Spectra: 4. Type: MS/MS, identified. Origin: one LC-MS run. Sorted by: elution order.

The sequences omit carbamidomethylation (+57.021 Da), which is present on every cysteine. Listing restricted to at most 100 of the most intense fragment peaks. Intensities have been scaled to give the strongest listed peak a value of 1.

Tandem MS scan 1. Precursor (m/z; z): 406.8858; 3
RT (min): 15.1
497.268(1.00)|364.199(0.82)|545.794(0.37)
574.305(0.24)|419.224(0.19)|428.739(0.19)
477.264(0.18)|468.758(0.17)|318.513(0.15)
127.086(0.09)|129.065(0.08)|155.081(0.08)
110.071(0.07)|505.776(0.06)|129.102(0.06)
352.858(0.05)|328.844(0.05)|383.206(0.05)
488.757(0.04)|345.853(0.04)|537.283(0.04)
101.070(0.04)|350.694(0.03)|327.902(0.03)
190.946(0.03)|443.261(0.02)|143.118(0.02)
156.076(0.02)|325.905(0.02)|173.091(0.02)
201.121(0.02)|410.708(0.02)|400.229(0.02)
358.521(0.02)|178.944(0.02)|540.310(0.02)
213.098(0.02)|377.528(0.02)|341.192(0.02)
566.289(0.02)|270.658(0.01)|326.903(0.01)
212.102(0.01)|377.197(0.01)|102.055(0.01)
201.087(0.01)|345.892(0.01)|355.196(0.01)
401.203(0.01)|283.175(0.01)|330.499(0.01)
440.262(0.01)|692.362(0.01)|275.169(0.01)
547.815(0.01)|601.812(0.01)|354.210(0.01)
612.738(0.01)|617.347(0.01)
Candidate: AGPGVGAPRRSGH
Match probability: 99%
Bond coverage: 8 of 12; From protein: Phostensin (PPP1R18, Q6NYC8); Order not fixed by the main ion series: G6-A7, P8-S11
Peaks accounted for: y_1 at 156.076, y_2 at 213.098, y_6++ at 355.196, y_8++ at 419.224, y_9++ at 468.758, y_10++ at 497.268, y_11++ at 545.794, y_12++ at 574.305, y_12+++ at 383.206, b_2 at 129.065, y_6-NH3 at 692.362, y_8-NH3++ at 410.708, y_10-NH3++ at 488.757, y_11-NH3++ at 537.283, b_5-H2O at 364.199, a_2 at 101.070, internal GP-CO at 127.086, internal GP at 155.081, internal GPG at 212.102, immonium H at 110.071

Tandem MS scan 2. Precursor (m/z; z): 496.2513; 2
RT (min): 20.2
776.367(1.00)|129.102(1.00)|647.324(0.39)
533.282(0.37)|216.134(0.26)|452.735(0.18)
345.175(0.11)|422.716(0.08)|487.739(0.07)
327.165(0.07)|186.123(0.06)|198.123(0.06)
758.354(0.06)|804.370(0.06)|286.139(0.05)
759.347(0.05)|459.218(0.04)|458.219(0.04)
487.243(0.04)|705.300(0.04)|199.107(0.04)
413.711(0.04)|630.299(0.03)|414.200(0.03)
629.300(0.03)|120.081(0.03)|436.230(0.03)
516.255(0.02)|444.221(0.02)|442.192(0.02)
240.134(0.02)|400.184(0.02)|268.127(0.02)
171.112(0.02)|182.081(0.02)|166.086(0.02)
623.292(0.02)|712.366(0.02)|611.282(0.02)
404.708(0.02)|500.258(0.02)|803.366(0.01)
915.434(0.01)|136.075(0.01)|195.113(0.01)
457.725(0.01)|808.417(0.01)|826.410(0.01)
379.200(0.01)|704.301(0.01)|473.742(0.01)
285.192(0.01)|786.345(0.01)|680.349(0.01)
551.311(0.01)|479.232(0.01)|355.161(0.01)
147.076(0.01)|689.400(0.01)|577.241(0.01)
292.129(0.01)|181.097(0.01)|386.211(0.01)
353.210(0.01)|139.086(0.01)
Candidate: SKENPRNF
Match probability: 99%
Bond coverage: 7 of 7; From protein: Transgelin-2 (TAGLN2, P37802); Order not fixed by the main ion series: none
Peaks accounted for: y_1 at 166.086, y_3 at 436.230, y_4 at 533.282, y_5 at 647.324, y_6 at 776.367, y_7++ at 452.735, b_2 at 216.134, b_3 at 345.175, b_4 at 459.218, b_6 at 712.366, b_7 at 826.410, b_7++ at 413.711, y_4-NH3 at 516.255, y_5-NH3 at 630.299, y_6-H2O at 758.354, y_6-NH3 at 759.347, y_7-NH3++ at 444.221, b_2-H2O at 198.123, b_2-NH3 at 199.107, b_3-H2O at 327.165, b_4-NH3 at 442.192, b_7-H2O++ at 404.708, precursor-H2O++ at 487.243, precursor-NH3++ at 487.739, immonium F at 120.081

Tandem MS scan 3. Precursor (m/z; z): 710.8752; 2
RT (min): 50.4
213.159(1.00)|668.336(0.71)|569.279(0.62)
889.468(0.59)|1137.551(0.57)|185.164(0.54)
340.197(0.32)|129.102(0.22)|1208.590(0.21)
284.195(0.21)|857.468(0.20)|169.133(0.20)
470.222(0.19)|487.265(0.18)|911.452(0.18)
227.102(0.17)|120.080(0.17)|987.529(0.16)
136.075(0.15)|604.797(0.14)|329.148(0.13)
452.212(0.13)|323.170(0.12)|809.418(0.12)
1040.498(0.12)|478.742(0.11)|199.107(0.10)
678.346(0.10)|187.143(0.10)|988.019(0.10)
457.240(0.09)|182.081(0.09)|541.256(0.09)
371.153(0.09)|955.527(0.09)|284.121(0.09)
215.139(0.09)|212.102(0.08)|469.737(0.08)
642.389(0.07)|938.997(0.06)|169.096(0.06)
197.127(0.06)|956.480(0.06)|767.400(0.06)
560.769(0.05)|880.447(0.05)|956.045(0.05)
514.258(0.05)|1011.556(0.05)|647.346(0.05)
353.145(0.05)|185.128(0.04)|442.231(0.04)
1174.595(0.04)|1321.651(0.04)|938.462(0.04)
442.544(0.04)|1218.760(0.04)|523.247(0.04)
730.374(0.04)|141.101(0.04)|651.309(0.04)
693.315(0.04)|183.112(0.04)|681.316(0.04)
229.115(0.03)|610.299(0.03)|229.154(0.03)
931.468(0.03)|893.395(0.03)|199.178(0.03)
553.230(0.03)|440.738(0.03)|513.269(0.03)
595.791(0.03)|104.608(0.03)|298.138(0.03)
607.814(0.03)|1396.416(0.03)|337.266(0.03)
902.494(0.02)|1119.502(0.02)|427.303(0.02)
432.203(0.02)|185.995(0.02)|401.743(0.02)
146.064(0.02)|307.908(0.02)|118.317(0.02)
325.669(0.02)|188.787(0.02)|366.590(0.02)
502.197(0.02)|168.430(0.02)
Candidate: VLAPEGSVPNKFY
Match probability: 99%
Bond coverage: 9 of 12; From protein: Ras GTPase-activating protein-binding protein 2 (G3BP2, Q9UN86); Order not fixed by the main ion series: V1-L2, G6-S7, P9-N10
Peaks accounted for: y_1 at 182.081, y_2 at 329.148, y_3 at 457.240, y_5 at 668.336, y_6 at 767.400, y_8 at 911.452, y_9 at 1040.498, y_10 at 1137.551, y_10++ at 569.279, y_11 at 1208.590, y_11++ at 604.797, b_2 at 213.159, b_3 at 284.195, y_5-NH3 at 651.309, y_10-NH3++ at 560.769, y_11-H2O++ at 595.791, a_2 at 185.164, internal AP-CO at 141.101, internal AP at 169.096, internal VP-CO at 169.133, internal LA at 185.128, internal VP at 197.127, internal PE-CO at 199.107, internal PN at 212.102, internal PE at 227.102, internal PEG at 284.121, internal APE at 298.138, internal PNK at 340.197, internal PEGS at 371.153, internal PEGSV at 470.222, internal PNKF at 487.265, immonium F at 120.080, immonium Y at 136.075

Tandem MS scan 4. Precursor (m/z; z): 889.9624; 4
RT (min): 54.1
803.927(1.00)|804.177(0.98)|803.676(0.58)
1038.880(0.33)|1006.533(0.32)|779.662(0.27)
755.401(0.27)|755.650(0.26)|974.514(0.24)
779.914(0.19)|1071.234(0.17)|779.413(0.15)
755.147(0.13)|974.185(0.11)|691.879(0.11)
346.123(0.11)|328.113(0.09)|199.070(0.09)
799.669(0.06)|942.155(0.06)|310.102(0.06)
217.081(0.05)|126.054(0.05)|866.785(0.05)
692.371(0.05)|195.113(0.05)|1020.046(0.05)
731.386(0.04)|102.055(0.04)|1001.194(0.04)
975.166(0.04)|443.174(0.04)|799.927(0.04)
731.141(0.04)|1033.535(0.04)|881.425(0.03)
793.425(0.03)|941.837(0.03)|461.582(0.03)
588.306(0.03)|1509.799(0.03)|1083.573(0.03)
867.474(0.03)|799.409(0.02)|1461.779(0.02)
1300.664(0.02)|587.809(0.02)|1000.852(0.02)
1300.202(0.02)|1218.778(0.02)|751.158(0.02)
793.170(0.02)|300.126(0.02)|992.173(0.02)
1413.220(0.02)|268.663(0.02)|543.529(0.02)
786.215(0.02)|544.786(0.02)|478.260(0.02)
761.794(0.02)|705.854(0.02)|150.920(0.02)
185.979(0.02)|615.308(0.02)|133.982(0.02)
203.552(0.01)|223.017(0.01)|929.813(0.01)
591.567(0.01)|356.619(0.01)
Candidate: (ac)-SSEPPPPPQPPTHQASVGLLDTPRSRERSPSPL
Match probability: 90%
Bond coverage: 9 of 32; From protein: Calcium-regulated heat-stable protein 1 (CARHSP1, Q9Y2V2); Order not fixed by the main ion series: S1-S2, P8-Q9, P10-H13, Q14-D21, T22-L33
Peaks accounted for: y_12++ at 691.879, y_12+++ at 461.582, y_20++ at 1083.573, y_24+++ at 866.785, y_26+++ at 941.837, y_27+++ at 974.185, y_28+++ at 1006.533, y_29+++ at 1038.880, y_30+++ at 1071.234, y_30++++ at 803.676, b_2 at 217.081, b_3 at 346.123, b_4 at 443.174, b_2-H2O at 199.070, b_3-H2O at 328.113, a_1 at 102.055, y_30++++ M+1 at 803.927, y_30++++ M+2 at 804.177, y_27+++ M+1 at 974.514

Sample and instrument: Species: Homo sapiens. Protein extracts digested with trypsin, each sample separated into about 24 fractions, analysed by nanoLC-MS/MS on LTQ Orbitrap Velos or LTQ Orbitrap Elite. Note that fragmentation was by HCD.